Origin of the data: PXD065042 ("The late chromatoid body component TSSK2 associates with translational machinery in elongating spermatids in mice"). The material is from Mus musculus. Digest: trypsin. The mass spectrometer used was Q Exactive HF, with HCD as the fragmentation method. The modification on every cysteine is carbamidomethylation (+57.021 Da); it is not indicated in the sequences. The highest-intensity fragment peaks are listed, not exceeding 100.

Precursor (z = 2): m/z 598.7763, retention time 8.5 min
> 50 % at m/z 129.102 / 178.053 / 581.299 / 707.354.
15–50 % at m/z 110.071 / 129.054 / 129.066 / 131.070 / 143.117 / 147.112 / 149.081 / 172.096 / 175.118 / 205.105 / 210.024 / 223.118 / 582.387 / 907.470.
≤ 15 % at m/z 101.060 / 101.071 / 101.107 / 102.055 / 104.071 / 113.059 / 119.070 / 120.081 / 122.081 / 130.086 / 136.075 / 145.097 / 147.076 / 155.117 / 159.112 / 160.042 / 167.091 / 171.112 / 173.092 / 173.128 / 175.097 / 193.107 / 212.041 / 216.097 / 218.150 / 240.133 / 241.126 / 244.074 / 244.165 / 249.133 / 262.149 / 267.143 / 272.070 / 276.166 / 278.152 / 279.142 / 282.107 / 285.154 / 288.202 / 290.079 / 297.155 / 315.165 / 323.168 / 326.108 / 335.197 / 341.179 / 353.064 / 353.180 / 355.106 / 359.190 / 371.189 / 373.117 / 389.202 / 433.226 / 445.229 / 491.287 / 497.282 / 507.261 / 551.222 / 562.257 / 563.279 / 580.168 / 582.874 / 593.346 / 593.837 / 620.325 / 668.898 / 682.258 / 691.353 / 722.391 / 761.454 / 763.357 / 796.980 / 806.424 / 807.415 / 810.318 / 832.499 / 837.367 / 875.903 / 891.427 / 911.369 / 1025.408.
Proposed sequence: ECTVSEGVSTK (prob. 99%)
PTMs: only the fixed ones
Molecular formula: C47H81N13O21S
Share of listed intensity explained: 24%
Backbone bonds with an ion: 7 of 10
Protein: Hemogen (Hemgn, Q9ERZ0)
Protein positions: 344-354
Organism: Mus musculus
Residues the ladder does not order: E1-C2, G7-V8, S9-T10
Marked peaks:
| m/z | ion |
|---|---|
| 101.107 | immonium K |
| 102.055 | a1 |
| 129.102 | y1-H2O |
| 130.086 | y1-NH3 |
| 147.112 | y1 |
| 272.070 | b2-H2O |
| 290.079 | b2 |
| 335.197 | y3 |
| 373.117 | b3-H2O |
| 445.229 | y9-H2O++ |
| 491.287 | y5 |
| 620.325 | y6 |
| 707.354 | y7 |
| 806.424 | y8 |
| 907.470 | y9 |